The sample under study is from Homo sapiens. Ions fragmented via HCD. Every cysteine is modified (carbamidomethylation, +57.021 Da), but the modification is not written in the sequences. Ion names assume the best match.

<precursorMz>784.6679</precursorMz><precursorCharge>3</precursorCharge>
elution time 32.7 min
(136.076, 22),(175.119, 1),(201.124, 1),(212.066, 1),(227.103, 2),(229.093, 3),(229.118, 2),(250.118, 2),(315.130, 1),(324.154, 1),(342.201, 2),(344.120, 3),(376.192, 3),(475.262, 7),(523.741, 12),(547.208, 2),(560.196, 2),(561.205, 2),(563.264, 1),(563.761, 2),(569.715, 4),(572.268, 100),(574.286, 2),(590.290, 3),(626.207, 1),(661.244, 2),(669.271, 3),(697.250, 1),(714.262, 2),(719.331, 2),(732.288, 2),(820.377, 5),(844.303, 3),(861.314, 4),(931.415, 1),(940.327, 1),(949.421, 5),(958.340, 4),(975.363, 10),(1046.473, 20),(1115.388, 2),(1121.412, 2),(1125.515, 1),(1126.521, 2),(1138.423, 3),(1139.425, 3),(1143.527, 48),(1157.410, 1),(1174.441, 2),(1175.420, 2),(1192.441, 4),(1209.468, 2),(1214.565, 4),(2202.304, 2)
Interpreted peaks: y1 +R at 175.119, y3 +SN at 376.192, y4 +V at 475.262, y5 +D at 590.290, y6 +E at 719.331, y7 +T at 820.377, y8 +E at 949.421, y9 +P at 1046.473, y9^2 at 523.741, y10 +P at 1143.527, y10^2 at 572.268, y11 +A at 1214.565, b2 +NN at 229.093, b3 +D at 344.120, b5 +SE at 560.196, b6 +T at 661.244, b8 +AE at 861.314, b9 +N at 975.363, b10 +Y at 1138.423, b11 +A at 1209.468, y8-H2O at 931.415, y10-H2O at 1125.515, y10-H2O^2 at 563.264, b2-NH3 at 212.066, b7-H2O at 714.262, b9-NH3 at 958.340, b11-NH3 at 1192.441, int PE at 227.103, int AEN at 315.130, int PPE at 324.154, int PPETED at 669.271, immonium Y at 136.076, b10 M+1 at 1139.425
Candidate peptides:
#1 NNDSETAENYAPPETEDVSNR (0.99)
Chemical formula: C94H142N28O43
Theoretical neutral mass: 2350.9786 Da
Bonds covered: 16 of 20
From protein: Sperm acrosome membrane-associated protein 1 (SPACA1, Q9HBV2)
Location: 53-73
Species: Homo sapiens
Measured neutral mass: 2350.982 Da
Order not fixed by the main ion series: S4-E5, A7-E8, S19-N20